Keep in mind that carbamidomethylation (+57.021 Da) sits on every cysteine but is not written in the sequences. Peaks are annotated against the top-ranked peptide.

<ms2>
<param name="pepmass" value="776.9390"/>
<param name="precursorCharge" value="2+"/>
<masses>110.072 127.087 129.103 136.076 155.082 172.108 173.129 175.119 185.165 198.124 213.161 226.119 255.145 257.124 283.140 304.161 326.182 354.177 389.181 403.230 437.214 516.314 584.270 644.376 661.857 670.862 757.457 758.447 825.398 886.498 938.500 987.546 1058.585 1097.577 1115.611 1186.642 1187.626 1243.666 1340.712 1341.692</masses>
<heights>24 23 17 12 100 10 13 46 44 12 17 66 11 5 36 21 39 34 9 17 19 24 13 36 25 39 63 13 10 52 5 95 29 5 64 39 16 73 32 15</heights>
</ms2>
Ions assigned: y1 (175.119), y2 (304.161), y3 (403.230), y4 (516.314), y5 (644.376), y6 (757.457), y7 (886.498), y8 (987.546), y9 (1058.585), y10 (1115.611), y11 (1186.642), y12 (1243.666), y13 (1340.712), y13 2+ (670.862), b2 (213.161), y13-H2O 2+ (661.857), a2 (185.165), int(PG-CO) (127.087), int(PG) (155.082), int(PGA) (226.119), int(GAGA) (257.124), int(PGAG) (283.140), int(PGAGA) (354.177)
Candidate sequences:
* LVPGAGATEIQLVER	secure, 99%
Modifications: none | Chemical formula: C68H117N19O22 | Calculated monoisotopic mass: 1551.8621 Da | Precursor error: +0.9 ppm | Explained intensity: 80% | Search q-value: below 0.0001 | From protein: T-complex protein 1 subunit theta (NCU07567, Q7S1Y6) | Neutral mass: 1551.863 Da | Order not fixed by the main ion series: L1-V2

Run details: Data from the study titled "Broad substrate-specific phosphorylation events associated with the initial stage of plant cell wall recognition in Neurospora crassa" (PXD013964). Organism: Neurospora crassa. The sample: strain: FGSC 2489; genotype: wild type; medium: Vogel's salts, pre-grown on 2% sucrose; treatment: D-galacturonic acid + L-rhamnose; dose: 1 mM each; time: 2 minute. The digest was prepared with trypsin. These spectra were measured on Q Exactive.